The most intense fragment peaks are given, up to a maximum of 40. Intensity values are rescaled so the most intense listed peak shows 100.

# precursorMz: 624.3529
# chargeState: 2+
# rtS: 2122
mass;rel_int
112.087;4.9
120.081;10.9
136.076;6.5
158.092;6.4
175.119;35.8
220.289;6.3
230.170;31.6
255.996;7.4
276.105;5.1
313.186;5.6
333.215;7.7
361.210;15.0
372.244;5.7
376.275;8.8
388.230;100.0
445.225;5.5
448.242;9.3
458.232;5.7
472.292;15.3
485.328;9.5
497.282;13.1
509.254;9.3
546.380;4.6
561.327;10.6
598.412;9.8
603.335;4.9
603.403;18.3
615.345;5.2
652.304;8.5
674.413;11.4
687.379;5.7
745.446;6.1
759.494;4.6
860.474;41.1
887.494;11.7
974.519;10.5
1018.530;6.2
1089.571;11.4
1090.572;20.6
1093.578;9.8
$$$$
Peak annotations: R-NH3 immonium (112.087), y1-NH3+ (158.092), y1+ (175.119), intact tag (230.170), a1+ (333.215), b1+ (361.210), y4+ (388.230), b2+ (448.242), b3+ (561.327), p-H2O++ (615.345), b4+ (674.413), y7+ (687.379), b5+ (745.446), b6+ (860.474), y9+ (887.494), b8+ (974.519)
Putative IDs:
- (tmt)-MSILADGGVR (prob. 99%)
PTMs: a TMT 6/10/11-plex tag on the N-terminus; Chemical formula: C50[13C]4H95N14[15N]O16S; Calculated mass: 1246.6906 Da; Precursor error: +0.5 ppm; Intensity explained: 59%; Bond coverage: 8 of 9; Organism: Oceanidesulfovibrio marinus

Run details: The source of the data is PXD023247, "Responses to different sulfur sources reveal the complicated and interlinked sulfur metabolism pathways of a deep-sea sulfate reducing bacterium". Derived from Oceanidesulfovibrio marinus. Conditions of this sample: run type: fraction series; strain: CS1; material: cells. Cleaved with trypsin. Spectra were recorded on Q Exactive Plus using HCD fragmentation.